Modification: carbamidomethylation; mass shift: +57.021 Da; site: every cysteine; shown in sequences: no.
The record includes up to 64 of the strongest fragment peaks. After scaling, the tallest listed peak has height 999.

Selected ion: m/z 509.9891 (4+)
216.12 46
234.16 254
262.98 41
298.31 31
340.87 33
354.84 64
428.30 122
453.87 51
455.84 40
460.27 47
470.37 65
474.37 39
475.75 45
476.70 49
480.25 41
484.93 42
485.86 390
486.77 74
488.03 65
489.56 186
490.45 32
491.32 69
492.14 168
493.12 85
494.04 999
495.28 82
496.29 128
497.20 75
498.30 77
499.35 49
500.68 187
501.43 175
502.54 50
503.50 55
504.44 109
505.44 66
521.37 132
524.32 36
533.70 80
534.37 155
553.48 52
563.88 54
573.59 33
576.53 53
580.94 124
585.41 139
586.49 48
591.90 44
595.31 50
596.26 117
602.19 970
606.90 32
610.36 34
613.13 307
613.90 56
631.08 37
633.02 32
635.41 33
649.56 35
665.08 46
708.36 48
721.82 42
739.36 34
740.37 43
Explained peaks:
mz,ion
234.16,y2 +SK
496.29,y4 +FN(+0.98)
740.37,y6 +ED
534.37,y9 2+ +AQK
524.32,b4
595.31,b5 +A
708.36,b6 +L
428.30,b7 2+ +M(+15.99)
485.86,b8 2+ +D
521.37,b9 2+ +A
585.41,b10 2+ +Q
602.19,b15 3+
Shortlist:
1. HRTEALM(+15.99)DAQKEDFN(+0.98)SK [more likely than not]
2. HRTEALM(+15.99)DAQ(+0.98)KEDFNSK [less likely]
Source protein: Laminin subunit beta-2 (LAMB2, P55268) | Location: 1366-1382

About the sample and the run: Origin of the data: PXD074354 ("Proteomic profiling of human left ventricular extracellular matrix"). Taxonomy: Homo sapiens. Sample conditions: material: decellularized left ventricular extracellular matrix (pooled). Protease used: trypsin. Mass spectrometer: LTQ Orbitrap. Fragmentation method: CID. Expect fragment mass errors of up to 0.5 m/z.